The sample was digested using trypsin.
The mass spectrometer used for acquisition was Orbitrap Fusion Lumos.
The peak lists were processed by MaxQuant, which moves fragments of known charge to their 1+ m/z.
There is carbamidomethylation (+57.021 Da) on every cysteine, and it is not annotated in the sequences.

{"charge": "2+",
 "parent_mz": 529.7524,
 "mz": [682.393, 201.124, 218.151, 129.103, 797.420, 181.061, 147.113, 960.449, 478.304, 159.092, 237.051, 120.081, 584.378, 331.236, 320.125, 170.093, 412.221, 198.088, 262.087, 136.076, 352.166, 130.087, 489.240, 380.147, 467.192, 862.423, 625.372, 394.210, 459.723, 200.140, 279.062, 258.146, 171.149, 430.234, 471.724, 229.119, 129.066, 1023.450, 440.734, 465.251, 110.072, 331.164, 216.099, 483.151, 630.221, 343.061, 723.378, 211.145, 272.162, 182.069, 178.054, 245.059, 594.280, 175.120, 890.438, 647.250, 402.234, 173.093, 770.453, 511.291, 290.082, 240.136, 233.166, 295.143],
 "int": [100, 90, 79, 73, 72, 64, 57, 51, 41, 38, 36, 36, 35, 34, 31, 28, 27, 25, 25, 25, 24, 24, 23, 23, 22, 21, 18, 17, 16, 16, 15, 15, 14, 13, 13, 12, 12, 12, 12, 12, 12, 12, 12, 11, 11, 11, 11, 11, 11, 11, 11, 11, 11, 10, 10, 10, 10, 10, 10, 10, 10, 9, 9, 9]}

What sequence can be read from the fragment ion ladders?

Neutral precursor mass: 1057.490 Da, from m/z 529.7524 at charge 2+.

From a start of water plus a proton (19.018), the y ions read from the C-terminal end:
y1 147.113: +128.095 = K
y2 218.151: +71.038 = A
y3 331.236: +113.085 = L/I
y4 478.304: +147.068 = F
y5 625.372: +147.068 = F
y6 682.393: +57.021 = G
y7 797.420: +115.027 = D
Mass difference, last y ion to MH+: 261.08 = a gap that fits C(+57.02) + T, or M(+15.99) + N (order open)

Combined: (261.08 Da)DGFFLAK. These steps give only the mass of each gap. L is written for L/I.

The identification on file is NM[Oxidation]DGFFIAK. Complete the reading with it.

Gap 261.08 -> NM[Oxidation] (261.078)
Peptide mass: 1057.490 Da (calculated).

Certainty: 0.99
Annotation: 147.113 = y1+ +K, 218.151 = y2+ +A, 331.236 = y3+ +I, 478.304 = y4+ +F, 625.372 = y5+ +F, 682.393 = y6+ +G, 797.420 = y7+ +D, 262.087 = b2+ +NM[Oxidation], 129.103 = y1-H2O+, 130.087 = y1-NH3+, 200.140 = y2-H2O+, 201.124 = y2-NH3+, 198.088 = b2-CH4SO+, 245.059 = b2-NH3+, 320.125 = internal-DGF, 352.166 = internal-GFF, 465.251 = internal-GFFI, 467.192 = internal-DGFF, 120.081 = imm. F